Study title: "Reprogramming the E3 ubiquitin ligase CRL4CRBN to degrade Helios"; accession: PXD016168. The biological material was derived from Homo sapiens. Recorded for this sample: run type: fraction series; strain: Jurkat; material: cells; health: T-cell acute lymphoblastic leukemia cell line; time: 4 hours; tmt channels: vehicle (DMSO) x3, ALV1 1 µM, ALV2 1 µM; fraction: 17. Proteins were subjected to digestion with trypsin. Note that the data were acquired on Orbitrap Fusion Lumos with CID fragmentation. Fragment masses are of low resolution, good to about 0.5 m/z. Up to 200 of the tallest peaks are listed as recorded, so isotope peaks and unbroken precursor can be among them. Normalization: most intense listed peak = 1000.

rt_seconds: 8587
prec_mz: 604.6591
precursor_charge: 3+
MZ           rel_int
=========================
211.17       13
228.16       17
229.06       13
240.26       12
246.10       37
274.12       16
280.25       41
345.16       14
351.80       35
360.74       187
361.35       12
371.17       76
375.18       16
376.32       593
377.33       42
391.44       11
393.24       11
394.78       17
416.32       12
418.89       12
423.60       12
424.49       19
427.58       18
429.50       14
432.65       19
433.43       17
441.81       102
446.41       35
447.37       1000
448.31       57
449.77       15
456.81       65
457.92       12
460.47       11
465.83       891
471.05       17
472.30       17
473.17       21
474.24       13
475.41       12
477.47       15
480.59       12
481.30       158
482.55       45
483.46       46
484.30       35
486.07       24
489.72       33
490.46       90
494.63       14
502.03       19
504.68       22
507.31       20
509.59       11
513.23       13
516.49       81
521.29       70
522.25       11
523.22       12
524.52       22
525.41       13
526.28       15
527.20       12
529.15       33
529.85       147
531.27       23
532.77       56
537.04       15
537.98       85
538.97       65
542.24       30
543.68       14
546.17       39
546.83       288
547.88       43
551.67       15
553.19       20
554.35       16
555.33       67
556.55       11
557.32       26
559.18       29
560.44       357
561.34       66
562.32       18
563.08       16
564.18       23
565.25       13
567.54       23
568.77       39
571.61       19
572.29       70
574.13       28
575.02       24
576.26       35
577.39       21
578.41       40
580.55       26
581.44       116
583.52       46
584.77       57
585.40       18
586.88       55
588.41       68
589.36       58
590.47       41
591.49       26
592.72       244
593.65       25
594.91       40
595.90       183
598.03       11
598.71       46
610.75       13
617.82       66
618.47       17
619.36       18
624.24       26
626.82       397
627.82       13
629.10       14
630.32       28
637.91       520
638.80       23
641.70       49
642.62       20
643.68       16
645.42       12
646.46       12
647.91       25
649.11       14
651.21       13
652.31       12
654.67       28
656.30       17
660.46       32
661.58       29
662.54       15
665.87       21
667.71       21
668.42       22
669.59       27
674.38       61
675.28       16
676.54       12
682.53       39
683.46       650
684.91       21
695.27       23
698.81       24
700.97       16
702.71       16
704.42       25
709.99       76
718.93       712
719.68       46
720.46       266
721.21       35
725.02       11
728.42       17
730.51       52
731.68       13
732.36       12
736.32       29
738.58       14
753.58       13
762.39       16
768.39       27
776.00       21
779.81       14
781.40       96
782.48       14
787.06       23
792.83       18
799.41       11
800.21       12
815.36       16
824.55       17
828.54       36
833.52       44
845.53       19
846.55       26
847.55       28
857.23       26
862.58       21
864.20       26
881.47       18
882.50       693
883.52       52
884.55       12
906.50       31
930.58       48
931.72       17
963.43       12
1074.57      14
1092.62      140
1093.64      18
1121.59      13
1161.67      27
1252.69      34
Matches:
1. [+229.1629]-C[+57.0215]MPYTPIC[+57.0215]IAK[+229.1629], 0.99
Modifications: a TMT 6/10/11-plex tag on the N-terminus, carbamidomethylation on C1, carbamidomethylation on C8 and a TMT 6/10/11-plex tag on K11; Calculated monoisotopic mass: 1810.9550 Da; Mass error: +0.3 ppm; Source protein: Xaa-Pro aminopeptidase 1 (XPNPEP1, Q9NQW7); Protein positions: 309-319; Neutral mass: 1810.955 Da; Termini: one end was not made by the enzyme
Peak annotations: 376.32 y1, 447.37 y2, 560.44 y3, 720.46 y4, 360.74 y4²⁺, 833.52 y5, 930.58 y6, 465.83 y6²⁺, 516.49 y7²⁺, 521.29 b2, 781.40 b4, 882.50 b5, 441.81 b5²⁺, 490.46 b6²⁺, 1092.62 b7, 546.83 b7²⁺, 1252.69 b8, 626.82 b8²⁺, 683.46 b9²⁺, 718.93 b10²⁺, 481.30 b6-H2O²⁺, 537.98 b7-H2O²⁺, 377.33 y1 iso1, 448.31 y2 iso1, 522.25 b2 iso1, 561.34 y3 iso1, 782.48 b4 iso1, 883.52 b5 iso1, 931.72 y6 iso1, 1093.64 b7 iso1